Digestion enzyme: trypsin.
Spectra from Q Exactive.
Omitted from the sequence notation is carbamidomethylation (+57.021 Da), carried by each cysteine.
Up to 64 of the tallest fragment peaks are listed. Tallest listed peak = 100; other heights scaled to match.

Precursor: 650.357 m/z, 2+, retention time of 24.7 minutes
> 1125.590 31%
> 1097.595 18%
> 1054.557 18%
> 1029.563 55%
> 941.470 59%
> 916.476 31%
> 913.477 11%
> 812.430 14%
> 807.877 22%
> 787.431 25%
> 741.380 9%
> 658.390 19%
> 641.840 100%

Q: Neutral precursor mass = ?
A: A neutral mass of 1298.699 Da follows from (m/z − 1.00728) × 2.

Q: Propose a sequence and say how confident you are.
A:
1) NRLEEVAEIAR: near certain, 99%

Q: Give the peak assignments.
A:
641.840,parent-NH3^2
658.390,y6
787.431,y7
812.430,b7
913.477,a8
916.476,y8
941.470,b8
1029.563,y9
1054.557,b9
1097.595,a10
1125.590,b10